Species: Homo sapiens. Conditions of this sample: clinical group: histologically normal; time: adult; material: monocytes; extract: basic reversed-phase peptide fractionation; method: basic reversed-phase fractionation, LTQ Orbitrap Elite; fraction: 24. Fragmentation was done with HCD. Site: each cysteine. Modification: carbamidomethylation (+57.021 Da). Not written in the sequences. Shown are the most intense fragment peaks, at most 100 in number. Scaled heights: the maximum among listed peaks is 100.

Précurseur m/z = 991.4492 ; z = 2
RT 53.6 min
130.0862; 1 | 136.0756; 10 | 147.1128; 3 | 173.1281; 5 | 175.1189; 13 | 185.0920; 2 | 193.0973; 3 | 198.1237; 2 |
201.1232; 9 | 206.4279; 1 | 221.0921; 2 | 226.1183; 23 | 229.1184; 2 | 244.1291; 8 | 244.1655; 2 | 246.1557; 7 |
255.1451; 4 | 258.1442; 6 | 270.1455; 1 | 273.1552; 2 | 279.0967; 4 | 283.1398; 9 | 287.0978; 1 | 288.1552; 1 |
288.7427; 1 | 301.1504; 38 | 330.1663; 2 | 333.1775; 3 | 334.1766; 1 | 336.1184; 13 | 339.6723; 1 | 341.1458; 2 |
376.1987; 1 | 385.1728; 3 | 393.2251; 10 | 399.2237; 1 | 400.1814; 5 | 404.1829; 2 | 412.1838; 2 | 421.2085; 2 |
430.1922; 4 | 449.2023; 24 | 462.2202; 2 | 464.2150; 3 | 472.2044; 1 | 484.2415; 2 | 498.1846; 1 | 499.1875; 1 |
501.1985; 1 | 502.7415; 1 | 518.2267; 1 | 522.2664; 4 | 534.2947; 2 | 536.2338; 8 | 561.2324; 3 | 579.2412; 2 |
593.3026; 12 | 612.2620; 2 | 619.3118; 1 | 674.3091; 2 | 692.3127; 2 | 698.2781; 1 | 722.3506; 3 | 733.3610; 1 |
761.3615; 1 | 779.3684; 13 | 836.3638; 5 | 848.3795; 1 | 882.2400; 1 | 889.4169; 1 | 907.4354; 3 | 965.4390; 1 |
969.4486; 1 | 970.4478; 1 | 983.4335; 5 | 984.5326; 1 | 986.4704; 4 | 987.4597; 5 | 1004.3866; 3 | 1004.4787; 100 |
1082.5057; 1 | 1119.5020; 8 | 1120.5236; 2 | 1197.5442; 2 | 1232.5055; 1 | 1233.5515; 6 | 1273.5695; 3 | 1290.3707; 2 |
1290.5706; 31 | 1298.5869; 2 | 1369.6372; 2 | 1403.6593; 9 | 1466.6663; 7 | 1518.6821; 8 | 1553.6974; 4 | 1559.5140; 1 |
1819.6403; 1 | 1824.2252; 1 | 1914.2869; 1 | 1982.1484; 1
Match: (carb)-SLGYDIGNDPQGEAEFAR
ID confidence: very strong, 99%
Precursor mass error: +1.3 ppm
Intensity explained: 76%
Protein match: Alpha-actinin-1 (ACTN1, P12814)
Residues: 777-794
Organism: Homo sapiens
Neutral mass: 1980.884 Da
Stretches of unproven order: S1-L2
Ion assignments: [(136.0756, "immonium Y"), (175.1189, "y1"), (193.0973, "internal-GY-CO"), (201.1232, "internal-DI-CO"), (221.0921, "internal-GY"), (226.1183, "b2-H2O"), (229.1184, "internal-DI"), (244.1291, "b2"), (246.1557, "y2"), (273.1552, "a3"), (279.0967, "internal-YD"), (283.1398, "b3-H2O"), (287.0978, "internal-GND"), (301.1504, "b3"), (334.1766, "internal-LGY"), (336.1184, "internal-GYD"), (341.1458, "internal-DPQ"), (376.1987, "y3-NH3"), (393.2251, "y3"), (400.1814, "internal-DIGN"), (412.1838, "internal-PQGE"), (449.2023, "internal-LGYD"), (464.2150, "b4"), (502.7415, "y9²⁺"), (522.2664, "y4"), (561.2324, "b5-H2O"), (579.2412, "b5"), (593.3026, "y5"), (612.2620, "internal-PQGEAE"), (674.3091, "b6-H2O"), (722.3506, "y6"), (761.3615, "y7-H2O"), (779.3684, "y7"), (889.4169, "y8-H2O"), (907.4354, "y8"), (986.4704, "y9-H2O"), (987.4597, "y9-NH3"), (1004.4787, "y9"), (1119.5020, "y10"), (1233.5515, "y11"), (1290.5706, "y12"), (1403.6593, "y13"), (1518.6821, "y14")]